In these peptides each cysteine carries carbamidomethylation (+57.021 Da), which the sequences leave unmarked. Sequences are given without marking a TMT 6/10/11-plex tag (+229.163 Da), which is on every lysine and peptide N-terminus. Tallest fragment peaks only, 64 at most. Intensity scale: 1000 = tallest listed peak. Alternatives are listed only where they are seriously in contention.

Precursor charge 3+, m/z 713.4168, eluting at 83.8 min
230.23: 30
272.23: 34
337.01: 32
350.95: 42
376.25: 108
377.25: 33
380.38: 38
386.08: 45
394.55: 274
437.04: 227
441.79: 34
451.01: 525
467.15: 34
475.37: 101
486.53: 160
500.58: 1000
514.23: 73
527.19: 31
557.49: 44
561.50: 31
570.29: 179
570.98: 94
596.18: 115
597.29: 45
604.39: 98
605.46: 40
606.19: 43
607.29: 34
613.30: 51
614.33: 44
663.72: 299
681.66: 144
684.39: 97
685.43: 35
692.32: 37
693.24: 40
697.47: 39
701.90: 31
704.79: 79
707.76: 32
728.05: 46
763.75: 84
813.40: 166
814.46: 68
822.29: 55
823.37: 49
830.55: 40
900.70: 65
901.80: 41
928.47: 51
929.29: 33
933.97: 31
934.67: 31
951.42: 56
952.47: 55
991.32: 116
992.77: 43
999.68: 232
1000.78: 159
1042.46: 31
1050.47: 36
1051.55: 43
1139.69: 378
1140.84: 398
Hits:
* KLSLVPNDEAVQNPR | 99%
Modified residues: only the fixed ones
Calculated mass: 2137.2261 Da
Precursor error: +1.2 ppm
Cleavages seen: 10 of 14
Protein match: Endoplasmic reticulum junction formation protein lunapark (PAPYR_4922, A0ABQ8UP73)
Precursor neutral mass: 2137.229 Da
Peak assignments: 500.58: b5^2+, 451.01: b4^2+, 1139.69: y10, 663.72: b8^2+, 394.55: b3^2+, 999.68: b5, 570.29: y10^2+, 813.40: y7, 1000.78: b5 isotope, 684.39: y6, 763.75: b10^2+, 514.23: y4, 814.46: y7 isotope, 900.70: b4, 928.47: y8, 613.30: y5, 728.05: b9^2+, 901.80: b4 isotope, 685.43: y6 isotope, 272.23: y2, 929.29: y8 isotope, 933.97: b13^2+, 1042.46: y9

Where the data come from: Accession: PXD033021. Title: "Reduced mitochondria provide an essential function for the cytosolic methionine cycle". Sampled organism(s): Paratrimastix pyriformis. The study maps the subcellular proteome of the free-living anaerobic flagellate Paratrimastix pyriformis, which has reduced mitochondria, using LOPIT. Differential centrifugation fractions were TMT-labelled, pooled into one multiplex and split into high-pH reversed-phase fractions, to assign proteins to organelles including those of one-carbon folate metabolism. Sample details: material: cells; tmt channels: differential centrifugation subcellular fractions (LOPIT). The peptides result from digestion with trypsin. Mass spectrometer Orbitrap Fusion, fragmentation CID. Low-resolution MS/MS; allow 0.5 m/z on fragment masses.